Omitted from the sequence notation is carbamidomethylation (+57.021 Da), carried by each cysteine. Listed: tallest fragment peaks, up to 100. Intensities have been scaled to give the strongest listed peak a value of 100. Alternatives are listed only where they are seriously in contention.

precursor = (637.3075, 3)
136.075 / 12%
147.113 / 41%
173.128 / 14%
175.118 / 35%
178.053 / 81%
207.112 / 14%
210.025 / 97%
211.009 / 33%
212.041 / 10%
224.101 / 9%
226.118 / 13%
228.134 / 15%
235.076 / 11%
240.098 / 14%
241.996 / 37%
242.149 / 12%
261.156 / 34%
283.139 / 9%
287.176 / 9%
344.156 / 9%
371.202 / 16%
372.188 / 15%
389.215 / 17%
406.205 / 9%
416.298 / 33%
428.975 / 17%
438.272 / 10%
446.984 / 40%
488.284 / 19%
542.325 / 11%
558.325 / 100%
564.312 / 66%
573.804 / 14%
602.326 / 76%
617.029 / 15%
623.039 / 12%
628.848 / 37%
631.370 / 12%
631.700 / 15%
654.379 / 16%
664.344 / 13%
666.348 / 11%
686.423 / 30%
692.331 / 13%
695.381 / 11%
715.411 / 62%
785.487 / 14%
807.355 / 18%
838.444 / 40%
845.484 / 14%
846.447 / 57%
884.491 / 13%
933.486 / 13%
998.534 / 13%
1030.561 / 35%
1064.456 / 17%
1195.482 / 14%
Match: M[Oxidation]STKEVDEQMINVQNK, 0.50; alternatively M[Oxidation]STKEVDEQMLNVQNK, 0.50
The sequence fits with Ile and with Leu.
Ion assignments (top candidate): y1 (147.113) | y2 (261.156) | y3 (389.215) | y4 (488.284) | y5 (602.326) | y6 (715.411) | y7 (846.447) | b2 (235.076) | b6 (692.331) | b7 (807.355) | b9 (1064.456) | y3-H2O (371.202) | y3-NH3 (372.188) | b4-NH3^2 (224.101)

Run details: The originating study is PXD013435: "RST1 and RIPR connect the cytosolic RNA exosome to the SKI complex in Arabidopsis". The sample material stems from Arabidopsis thaliana. Sample conditions: strain: Col-0; material: flower buds. Protease for the digest: trypsin. The experiment used Q Exactive as its mass spectrometer.